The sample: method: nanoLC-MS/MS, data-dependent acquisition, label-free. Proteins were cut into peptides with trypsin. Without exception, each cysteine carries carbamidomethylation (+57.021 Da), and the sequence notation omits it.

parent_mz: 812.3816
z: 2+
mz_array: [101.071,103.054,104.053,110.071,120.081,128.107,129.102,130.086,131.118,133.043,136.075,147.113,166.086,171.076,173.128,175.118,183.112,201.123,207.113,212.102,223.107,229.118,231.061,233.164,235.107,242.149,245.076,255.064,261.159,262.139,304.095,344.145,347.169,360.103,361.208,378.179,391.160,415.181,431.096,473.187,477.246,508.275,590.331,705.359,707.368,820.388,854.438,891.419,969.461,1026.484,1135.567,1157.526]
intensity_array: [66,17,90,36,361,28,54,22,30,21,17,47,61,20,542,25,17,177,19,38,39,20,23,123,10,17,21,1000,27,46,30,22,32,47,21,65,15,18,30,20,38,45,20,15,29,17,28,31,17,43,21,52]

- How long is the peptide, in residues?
  Length: 14 residues.

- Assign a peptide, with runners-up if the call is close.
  {"FLDDELADDIVCAK": "confident"}

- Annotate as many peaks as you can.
  - imm(F), 120.08
- y1-H2O, 129.10
- y1-NH3, 130.09
- imm(C(cam)), 133.04
- y1, 147.11
- y2-NH3, 201.12
- a2, 233.16
- b2, 261.16
- int(LDD), 344.15
- int(DDE), 360.10
- y3, 378.18
- int(LADD), 415.18
- int(LDDE), 473.19
- y4, 477.25
- y5, 590.33
- y6, 705.36
- y7, 820.39
- y8, 891.42